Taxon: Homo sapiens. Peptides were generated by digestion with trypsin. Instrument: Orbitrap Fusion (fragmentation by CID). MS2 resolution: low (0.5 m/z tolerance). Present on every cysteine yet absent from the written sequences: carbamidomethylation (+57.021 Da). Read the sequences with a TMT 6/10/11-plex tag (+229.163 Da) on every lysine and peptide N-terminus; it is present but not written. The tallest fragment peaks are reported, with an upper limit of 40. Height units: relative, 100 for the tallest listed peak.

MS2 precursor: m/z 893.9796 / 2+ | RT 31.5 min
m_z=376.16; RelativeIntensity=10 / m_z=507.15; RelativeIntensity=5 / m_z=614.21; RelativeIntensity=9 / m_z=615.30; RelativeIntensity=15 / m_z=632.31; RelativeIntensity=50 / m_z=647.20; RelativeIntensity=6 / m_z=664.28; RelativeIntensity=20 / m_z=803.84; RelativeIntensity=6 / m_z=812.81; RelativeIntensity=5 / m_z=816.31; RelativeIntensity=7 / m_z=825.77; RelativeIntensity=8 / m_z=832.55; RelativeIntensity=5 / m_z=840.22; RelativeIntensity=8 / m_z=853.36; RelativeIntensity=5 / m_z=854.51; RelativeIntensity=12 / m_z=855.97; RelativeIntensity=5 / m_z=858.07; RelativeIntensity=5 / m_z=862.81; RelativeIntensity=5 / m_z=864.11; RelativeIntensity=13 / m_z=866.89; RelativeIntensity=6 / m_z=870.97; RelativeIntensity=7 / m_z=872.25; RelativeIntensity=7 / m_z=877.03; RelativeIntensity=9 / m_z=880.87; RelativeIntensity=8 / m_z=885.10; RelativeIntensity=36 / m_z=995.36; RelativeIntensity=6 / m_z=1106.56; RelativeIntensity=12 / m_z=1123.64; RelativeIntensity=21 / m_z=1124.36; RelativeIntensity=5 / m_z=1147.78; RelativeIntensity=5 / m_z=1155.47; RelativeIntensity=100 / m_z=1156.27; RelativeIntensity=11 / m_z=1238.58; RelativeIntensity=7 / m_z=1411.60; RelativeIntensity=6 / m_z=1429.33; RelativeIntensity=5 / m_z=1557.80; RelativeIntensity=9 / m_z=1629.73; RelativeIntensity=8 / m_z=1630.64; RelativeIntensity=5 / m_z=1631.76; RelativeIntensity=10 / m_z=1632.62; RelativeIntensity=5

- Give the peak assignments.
  376.16 = y1+ +K, 632.31 = y3+ +QQ, 995.36 = y6+ +FTD, 1123.64 = y7+ +Q, 1238.58 = y8+ +D, 664.28 = b3+ +YRD, 1155.47 = b7+, 1411.60 = b9+ +QQ, 614.21 = y3-H2O+, 615.30 = y3-NH3+, 1106.56 = y7-NH3+, 647.20 = b3-NH3+, 885.10 = parent-H2O++, 1156.27 = b7+ isotope

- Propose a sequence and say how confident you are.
  YRDQFTDQQK (confidence 99%)

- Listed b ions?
  b3, b7 and b9.

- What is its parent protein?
  Unconventional myosin-Ib (MYO1B, O43795), residues 926 to 935.